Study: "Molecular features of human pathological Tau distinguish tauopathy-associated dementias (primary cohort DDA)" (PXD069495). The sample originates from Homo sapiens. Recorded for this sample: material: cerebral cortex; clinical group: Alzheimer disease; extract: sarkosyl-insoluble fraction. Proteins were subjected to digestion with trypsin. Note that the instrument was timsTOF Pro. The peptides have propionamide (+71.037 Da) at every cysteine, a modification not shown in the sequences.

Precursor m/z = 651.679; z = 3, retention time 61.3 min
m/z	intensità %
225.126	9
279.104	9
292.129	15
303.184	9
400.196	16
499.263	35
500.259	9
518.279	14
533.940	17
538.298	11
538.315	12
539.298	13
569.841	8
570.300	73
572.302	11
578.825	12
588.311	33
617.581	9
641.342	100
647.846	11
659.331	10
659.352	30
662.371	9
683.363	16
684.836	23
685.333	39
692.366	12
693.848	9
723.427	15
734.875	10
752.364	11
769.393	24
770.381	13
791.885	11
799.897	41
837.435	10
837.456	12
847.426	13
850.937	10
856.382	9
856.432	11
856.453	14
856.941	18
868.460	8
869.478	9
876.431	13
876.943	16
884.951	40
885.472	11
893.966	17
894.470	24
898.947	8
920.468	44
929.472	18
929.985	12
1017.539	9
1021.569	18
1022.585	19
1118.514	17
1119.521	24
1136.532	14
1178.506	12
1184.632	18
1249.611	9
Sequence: no peptide assigned
Neutral mass: 1952.015 Da